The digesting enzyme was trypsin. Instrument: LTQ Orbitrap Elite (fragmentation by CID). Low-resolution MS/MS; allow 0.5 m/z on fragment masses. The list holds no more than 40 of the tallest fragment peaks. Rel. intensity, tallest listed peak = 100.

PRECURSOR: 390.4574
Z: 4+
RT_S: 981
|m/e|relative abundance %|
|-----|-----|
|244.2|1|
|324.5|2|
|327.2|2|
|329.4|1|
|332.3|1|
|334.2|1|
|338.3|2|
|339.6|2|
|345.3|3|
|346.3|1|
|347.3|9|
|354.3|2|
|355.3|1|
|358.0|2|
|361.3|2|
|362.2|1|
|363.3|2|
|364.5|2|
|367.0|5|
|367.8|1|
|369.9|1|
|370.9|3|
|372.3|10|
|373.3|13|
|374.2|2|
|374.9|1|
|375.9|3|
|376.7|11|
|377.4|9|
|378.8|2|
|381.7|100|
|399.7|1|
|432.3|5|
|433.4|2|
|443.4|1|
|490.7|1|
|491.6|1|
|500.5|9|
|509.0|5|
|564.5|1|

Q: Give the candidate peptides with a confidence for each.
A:
1. ANKEGKLEEQSTPK (very likely, 95%)

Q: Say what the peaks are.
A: 373.3 y10^3; 376.7 b10^3; 432.3 y4; 500.5 b9^2

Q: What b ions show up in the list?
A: b9 and b10.

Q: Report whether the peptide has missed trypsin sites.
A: Yes: after K3 and K6 (2 in all).